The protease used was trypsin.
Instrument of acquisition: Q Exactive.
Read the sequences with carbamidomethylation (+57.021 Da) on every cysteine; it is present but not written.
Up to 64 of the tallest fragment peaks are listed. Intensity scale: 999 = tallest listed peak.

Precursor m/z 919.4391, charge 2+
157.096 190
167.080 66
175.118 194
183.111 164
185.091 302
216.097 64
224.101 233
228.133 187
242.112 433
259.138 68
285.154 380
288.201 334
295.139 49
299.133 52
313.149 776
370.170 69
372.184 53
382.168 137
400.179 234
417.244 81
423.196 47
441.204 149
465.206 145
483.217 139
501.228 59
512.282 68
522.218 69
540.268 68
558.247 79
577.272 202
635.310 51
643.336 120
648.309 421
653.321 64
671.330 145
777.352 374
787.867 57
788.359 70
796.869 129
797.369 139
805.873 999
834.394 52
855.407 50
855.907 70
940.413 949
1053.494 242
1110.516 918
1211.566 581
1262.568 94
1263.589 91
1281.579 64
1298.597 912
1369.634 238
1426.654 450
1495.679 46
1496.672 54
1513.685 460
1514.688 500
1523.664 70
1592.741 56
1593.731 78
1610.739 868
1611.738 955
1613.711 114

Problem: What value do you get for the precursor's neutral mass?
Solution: It is 1836.864 Da, since (m/z − 1.00728) × 2 gives that value.

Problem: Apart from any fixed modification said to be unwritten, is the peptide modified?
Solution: Modifications to report: none.

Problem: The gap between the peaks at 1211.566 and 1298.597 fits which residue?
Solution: The gap amounts to 87.031; the matching residue is serine (S) at residue mass 87.032.

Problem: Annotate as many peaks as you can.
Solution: 157.096 PS-CO internal | 167.080 PS-H2O internal | 175.118 y1 | 185.091 PS internal | 216.097 SGA internal | 224.101 PSG-H2O internal | 228.133 b3 | 242.112 PSG internal | 288.201 y2 | 313.149 PSGA internal | 400.179 PSGAS internal | 417.244 y3 | 501.228 PSGAST internal | 577.272 y4 | 648.309 y5 | 777.352 y6 | 796.869 y15-H2O 2+ | 797.369 y15-H2O 2+ 13C | 805.873 y15 2+ | 855.407 y16 2+ | 855.907 y16 2+ 13C | 940.413 y7 | 1053.494 y8 | 1110.516 y9 | 1211.566 y10 | 1281.579 y11-NH3 | 1298.597 y11 | 1369.634 y12 | 1426.654 y13 | 1495.679 y14-H2O | 1496.672 y14-NH3 | 1513.685 y14 | 1514.688 y14 13C | 1592.741 y15-H2O | 1593.731 y15-H2O 13C | 1610.739 y15 | 1611.738 y15 13C

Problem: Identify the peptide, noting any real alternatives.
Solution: GAVPSGASTGIYEACELR
Assignment confidence: very strong

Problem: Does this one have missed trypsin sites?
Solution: No.

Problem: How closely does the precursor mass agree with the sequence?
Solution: By calculation the m/z is 919.4411, which means an error of -2.2 ppm.